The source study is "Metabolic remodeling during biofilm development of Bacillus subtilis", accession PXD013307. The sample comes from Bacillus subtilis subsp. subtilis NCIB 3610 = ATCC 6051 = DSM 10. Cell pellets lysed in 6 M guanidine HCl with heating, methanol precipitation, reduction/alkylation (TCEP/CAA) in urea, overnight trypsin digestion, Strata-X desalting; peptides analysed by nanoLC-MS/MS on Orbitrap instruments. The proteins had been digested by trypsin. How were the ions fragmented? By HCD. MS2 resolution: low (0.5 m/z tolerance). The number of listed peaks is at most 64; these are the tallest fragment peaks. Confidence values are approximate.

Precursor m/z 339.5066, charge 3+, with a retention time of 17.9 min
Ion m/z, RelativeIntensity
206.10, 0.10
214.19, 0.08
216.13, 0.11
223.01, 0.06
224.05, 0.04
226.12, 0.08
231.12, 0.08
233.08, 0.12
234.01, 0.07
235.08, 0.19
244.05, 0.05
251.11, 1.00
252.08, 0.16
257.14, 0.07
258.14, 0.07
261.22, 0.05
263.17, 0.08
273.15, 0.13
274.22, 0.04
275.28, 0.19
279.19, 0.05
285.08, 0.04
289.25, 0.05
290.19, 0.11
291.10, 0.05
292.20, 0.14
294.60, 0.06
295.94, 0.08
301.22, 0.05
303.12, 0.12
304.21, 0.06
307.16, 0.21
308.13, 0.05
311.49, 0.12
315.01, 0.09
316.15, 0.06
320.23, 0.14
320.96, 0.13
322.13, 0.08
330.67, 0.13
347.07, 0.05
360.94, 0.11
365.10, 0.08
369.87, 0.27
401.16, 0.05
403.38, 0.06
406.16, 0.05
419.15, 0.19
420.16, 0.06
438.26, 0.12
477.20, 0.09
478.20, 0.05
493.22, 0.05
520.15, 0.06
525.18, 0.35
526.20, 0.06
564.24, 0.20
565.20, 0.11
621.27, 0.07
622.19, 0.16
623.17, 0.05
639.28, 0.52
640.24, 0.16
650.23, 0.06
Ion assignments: y2 = 275.28 | y3 = 438.26 | y4 = 525.18 | y4++ = 263.17 | y5 = 639.28 | y5++ = 320.23 | y6++ = 369.87 | b2 = 279.19 | b5++ = 290.19 | a2 = 251.11 | y4 M+1 = 526.20 | y5 M+1 = 640.24
Top candidate: DYVNSYKK
Est. probability: 0.98
Modified residues: none
Chemical formula: C46H69N11O15
Monoisotopic mass: 1015.4975 Da
Precursor mass error: +0.5 ppm
Backbone bonds with an ion: 5 of 7
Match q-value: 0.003
From protein: Peptide chain release factor 2 (prfB, P28367)
Residues: 64-71
Species: Bacillus subtilis
Observed mass: 1015.498 Da
Order taken from the database: D1-Y2